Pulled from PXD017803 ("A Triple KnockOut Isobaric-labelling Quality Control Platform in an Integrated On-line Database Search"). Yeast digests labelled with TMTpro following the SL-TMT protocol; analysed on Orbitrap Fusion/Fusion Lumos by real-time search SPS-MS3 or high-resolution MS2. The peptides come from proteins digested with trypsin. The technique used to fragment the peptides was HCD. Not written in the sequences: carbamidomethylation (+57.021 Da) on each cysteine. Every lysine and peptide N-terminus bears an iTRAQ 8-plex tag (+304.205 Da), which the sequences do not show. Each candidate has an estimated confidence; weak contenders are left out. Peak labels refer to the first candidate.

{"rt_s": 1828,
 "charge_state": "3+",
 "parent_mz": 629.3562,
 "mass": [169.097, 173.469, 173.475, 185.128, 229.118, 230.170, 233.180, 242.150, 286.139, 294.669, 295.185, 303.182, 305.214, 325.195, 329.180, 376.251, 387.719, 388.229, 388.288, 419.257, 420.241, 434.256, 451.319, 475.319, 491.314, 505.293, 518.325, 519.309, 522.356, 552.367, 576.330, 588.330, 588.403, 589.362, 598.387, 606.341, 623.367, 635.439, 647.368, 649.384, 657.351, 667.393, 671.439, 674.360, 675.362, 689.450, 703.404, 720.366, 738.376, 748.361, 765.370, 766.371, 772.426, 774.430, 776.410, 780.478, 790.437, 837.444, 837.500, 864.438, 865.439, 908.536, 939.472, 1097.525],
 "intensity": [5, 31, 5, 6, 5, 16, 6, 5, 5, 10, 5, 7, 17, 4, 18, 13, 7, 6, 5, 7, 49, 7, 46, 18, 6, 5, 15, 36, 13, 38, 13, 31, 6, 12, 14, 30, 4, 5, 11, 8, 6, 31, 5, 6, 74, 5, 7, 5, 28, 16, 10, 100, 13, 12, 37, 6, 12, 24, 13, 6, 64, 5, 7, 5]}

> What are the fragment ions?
{"y1 +K": 451.319, "y2 +T": 552.367, "y3 +D": 667.393, "y4 +L": 780.478, "y5 +G": 837.500, "y5²⁺": 419.257, "y6 +A": 908.536, "b1 +D": 420.241, "b2 +V": 519.309, "b3 +S": 606.341, "b4 +C": 766.371, "b5 +V": 865.439, "y3-H2O": 649.384, "y3-H2O²⁺": 325.195, "b3-H2O": 588.330, "b4-H2O": 748.361, "a2": 491.314, "a4": 738.376, "a5": 837.444, "internal IA": 185.128, "internal LD": 229.118, "internal IAG": 242.150, "internal GLD": 286.139, "whole tag": 305.214}

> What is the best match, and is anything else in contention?
DVSCVIAGLDTK
Certainty: 99%